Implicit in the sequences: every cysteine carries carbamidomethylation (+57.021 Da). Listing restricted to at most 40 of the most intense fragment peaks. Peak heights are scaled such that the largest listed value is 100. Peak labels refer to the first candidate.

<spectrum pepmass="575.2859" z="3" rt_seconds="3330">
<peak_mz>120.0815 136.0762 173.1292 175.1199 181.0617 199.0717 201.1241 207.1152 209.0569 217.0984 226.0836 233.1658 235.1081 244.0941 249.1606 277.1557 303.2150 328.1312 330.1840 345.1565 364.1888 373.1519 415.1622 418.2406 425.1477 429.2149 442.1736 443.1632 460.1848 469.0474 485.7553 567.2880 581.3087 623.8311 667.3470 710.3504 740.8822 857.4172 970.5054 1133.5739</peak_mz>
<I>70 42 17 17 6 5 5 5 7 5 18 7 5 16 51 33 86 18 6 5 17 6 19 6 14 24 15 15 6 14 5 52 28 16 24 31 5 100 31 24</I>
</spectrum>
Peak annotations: 175.1199: y1, 303.2150: y2, 418.2406: y3, 581.3087: y4, 710.3504: y5, 857.4172: y6, 429.2149: y6(2+), 970.5054: y7, 485.7553: y7(2+), 1133.5739: y8, 567.2880: y8(2+), 623.8311: y9(2+), 667.3470: y10(2+), 740.8822: y11(2+), 244.0941: b2, 226.0836: b2-18, 373.1519: b3-18, 460.1848: b4-18, 173.1292: SI-28 internal, 201.1241: SI internal, 207.1152: FS-28 internal, 217.0984: FS-18 internal, 235.1081: FS internal, 249.1606: IY-28 internal, 277.1557: IY internal, 364.1888: SIY internal, 120.0815: imm(F), 136.0762: imm(Y)
Sequences that fit: {"ENFSIYIFEYDKR": "firm"}
Modified residues: none
Matched intensity: 85%
Bonds covered: 11 of 12
From protein: EEF1A lysine methyltransferase 1 (EEF1AKMT1, Q8WVE0)
Species: Homo sapiens
Precursor neutral mass: 1722.836 Da
Stretches of unproven order: E1-N2

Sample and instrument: Species: Homo sapiens. Proteins were cut into peptides with trypsin. Tandem mass spectra were obtained by HCD.